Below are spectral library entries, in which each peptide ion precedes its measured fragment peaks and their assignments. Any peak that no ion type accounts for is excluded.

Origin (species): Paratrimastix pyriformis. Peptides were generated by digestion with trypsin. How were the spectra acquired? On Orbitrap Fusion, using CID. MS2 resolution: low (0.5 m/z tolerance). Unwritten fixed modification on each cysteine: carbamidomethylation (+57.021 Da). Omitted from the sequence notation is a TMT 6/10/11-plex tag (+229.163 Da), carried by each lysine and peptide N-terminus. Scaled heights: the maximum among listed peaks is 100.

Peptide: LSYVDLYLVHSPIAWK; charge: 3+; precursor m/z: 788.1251
376.46,14% = y1+
599.21,8% = b8++
746.43,23% = y4+
760.76,100% = b11++
769.55,10% = y11-H2O++
778.71,17% = y11++
782.26,21% = precursor-H2O+++
807.52,24% = b5+
808.47,12% = b5+ isotope
843.52,83% = y5+
844.56,34% = y5+ isotope
892.10,7% = b14-H2O++
920.45,14% = b6+
930.62,56% = y6+
1067.69,21% = y7+
1068.78,10% = y7+ isotope
1083.67,19% = b7+
1196.73,13% = b8+
1197.86,8% = b8+ isotope
1295.80,22% = b9+
ID confidence: 0.99

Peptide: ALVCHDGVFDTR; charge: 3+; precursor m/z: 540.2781
276.27,36% = y2+
414.46,2% = b2+
463.26,16% = b6++
473.84,3% = y8++
491.81,10% = b7++
513.32,4% = b3+
663.42,5% = b10-H2O++
672.46,100% = b10++
694.30,7% = y6+
695.44,1% = y6+ isotope
809.31,5% = y7+
ID confidence: 0.99